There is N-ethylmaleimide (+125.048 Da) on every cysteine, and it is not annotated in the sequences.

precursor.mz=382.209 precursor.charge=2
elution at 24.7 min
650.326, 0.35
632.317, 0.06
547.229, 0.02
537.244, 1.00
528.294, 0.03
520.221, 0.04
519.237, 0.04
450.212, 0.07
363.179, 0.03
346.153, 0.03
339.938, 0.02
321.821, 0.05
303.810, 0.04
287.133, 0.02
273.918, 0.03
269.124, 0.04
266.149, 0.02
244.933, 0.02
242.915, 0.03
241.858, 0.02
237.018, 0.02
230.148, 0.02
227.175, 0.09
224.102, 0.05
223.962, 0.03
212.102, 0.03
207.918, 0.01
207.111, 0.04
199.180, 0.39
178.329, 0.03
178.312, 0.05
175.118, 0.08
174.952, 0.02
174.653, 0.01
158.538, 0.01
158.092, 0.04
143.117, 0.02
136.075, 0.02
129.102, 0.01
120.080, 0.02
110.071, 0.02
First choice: ILSSGMR
Confidence in the match: almost certain
Modified residues: none
Calculated mass: 762.4058 Da
Neutral mass: 762.403 Da
Stretches of unproven order: G5-M6
Marked peaks: y1-17 = 158.092 | y1 = 175.118 | a2 = 199.180 | b2 = 227.175 | y5(2+) = 269.124 | y3-17 = 346.153 | y3 = 363.179 | y4 = 450.212 | y5-18 = 519.237 | y5-17 = 520.221 | y5 = 537.244 | y6-18 = 632.317 | y6 = 650.326

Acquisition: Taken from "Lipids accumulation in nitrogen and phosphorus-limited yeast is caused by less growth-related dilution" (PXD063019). The study covers Yarrowia lipolytica and Rhodotorula toruloides. Sample conditions: strain: IFO0880; material: cells; method: label-free data-dependent acquisition, Orbitrap Fusion Lumos. Enzyme used for proteolysis: trypsin. The fragmentation method was HCD.